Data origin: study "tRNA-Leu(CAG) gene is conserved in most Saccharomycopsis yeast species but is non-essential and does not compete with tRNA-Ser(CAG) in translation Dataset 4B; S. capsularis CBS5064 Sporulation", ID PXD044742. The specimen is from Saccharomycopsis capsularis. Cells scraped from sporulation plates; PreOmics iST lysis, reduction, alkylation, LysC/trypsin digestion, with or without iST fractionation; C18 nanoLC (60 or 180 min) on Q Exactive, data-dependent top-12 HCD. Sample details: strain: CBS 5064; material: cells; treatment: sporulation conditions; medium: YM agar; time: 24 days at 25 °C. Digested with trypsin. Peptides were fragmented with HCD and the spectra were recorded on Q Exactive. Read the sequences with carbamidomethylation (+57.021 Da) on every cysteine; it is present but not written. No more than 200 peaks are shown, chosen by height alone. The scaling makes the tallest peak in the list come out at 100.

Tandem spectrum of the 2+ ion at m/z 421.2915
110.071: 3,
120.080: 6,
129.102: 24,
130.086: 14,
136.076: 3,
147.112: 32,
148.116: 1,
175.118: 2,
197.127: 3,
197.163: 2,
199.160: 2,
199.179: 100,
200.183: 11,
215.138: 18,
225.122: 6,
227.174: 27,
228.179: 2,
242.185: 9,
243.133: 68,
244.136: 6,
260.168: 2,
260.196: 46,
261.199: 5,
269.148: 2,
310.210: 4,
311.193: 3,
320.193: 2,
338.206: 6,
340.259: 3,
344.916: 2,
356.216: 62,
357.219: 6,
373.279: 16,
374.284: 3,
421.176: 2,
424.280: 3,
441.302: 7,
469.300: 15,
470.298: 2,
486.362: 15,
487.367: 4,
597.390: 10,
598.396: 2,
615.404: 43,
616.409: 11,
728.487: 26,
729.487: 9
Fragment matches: 147.112 is y1 +K; 260.196 is y2 +L; 373.279 is y3 +L; 486.362 is y4 +I; 615.404 is y5 +E; 728.487 is y6 +I; 227.174 is b2 +II; 356.216 is b3 +E; 469.300 is b4 +I; 129.102 is y1-H2O; 130.086 is y1-NH3; 242.185 is y2-H2O; 597.390 is y5-H2O; 338.206 is b3-H2O; 199.179 is a2; 441.302 is a4; 215.138 is internal IE-CO; 225.122 is internal IE-H2O; 243.133 is internal IE; 340.259 is internal ILL; 148.116 is y1 isotope; 200.183 is a2 isotope; 228.179 is b2 isotope; 244.136 is internal IE isotope; 261.199 is y2 isotope; 357.219 is b3 isotope; 374.284 is y3 isotope; 487.367 is y4 isotope; 598.396 is y5-H2O isotope; 616.409 is y5 isotope; 729.487 is y6 isotope
Rank 1: IIEILLK
Estimated confidence: unlikely
Not ruled out: LIEILLK (unlikely); ILELLLK (unlikely); ILEIILK (unlikely)
The sequence fits with Ile and with Leu.